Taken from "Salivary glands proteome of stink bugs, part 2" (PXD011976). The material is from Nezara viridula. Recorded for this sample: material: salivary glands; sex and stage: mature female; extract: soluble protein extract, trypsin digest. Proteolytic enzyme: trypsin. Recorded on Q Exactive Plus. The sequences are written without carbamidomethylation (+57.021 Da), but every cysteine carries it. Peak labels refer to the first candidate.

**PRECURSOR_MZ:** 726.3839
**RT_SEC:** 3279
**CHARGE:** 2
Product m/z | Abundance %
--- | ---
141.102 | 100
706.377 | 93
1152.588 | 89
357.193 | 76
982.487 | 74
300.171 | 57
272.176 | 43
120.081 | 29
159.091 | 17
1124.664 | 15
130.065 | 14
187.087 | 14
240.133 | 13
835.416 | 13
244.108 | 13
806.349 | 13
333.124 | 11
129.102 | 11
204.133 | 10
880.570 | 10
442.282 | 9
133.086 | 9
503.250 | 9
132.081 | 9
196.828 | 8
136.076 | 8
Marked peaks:
706.377 y6
1152.588 y10
357.193 b3
982.487 y8
300.171 b2
272.176 a2
120.081 imm. F
159.091 imm. W
835.416 y7
244.108 int WG
129.102 y1-H2O
204.133 y2
503.250 int EPYL
136.076 imm. Y
Best candidate: IWGIFEPYLEGK, probability 99%
Elemental formula: C72H102N14O18; Explained intensity: 71%; Cleavages seen: 6 of 11; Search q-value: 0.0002; From protein: Vitellogenin (NEZAVI_LOCUS272, A0A9P0H0L1); Residues: 678-689; Neutral mass: 1450.753 Da; Order not shown by the fragments: I1-W2, P7-E10, G11-K12